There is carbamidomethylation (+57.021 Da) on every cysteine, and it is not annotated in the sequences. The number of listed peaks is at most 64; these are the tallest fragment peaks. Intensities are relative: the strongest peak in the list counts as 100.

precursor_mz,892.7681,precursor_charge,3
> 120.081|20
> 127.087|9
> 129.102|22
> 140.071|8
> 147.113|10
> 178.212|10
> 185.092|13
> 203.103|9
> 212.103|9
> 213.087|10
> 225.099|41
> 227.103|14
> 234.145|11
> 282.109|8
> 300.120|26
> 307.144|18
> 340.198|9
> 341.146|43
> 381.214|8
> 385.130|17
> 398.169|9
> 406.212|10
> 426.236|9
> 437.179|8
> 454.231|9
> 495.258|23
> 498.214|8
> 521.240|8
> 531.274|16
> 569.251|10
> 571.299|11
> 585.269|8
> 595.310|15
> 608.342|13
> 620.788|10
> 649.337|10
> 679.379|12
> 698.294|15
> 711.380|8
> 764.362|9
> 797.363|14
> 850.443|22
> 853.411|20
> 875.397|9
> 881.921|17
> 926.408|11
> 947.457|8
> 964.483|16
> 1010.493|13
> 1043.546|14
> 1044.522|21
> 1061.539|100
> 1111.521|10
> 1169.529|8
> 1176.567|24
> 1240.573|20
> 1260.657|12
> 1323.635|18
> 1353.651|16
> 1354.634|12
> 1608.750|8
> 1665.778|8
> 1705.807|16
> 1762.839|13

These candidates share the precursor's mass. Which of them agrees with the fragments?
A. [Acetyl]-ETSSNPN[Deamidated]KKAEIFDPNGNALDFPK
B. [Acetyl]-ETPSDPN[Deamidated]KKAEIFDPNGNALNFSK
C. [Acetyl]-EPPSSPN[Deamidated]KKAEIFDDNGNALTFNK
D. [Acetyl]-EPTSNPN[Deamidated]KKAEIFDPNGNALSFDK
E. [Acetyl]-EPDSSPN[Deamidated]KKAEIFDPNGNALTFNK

B fits best. b and y ions matched in the spectrum: 1 for A, 16 for B, 1 for C, 2 for D and 1 for E.

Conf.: almost certain, 98%
Assigned peaks:
120.081,imm F
129.102,y1-18
147.113,y1
185.092,PS internal
212.103,PN internal
213.087,DP internal
234.145,y2
282.109,PSD-18 internal
300.120,PSD internal
381.214,y3
495.258,y4
531.274,y10(2+)
608.342,y5
620.788,b11(2+)
679.379,y6
850.443,y8
947.457,y9-17
964.483,y9
1044.522,y10-17
1061.539,y10
1111.521,b10
1176.567,y11
1240.573,b11
1323.635,y12
1353.651,b12
1354.634,b12 isotope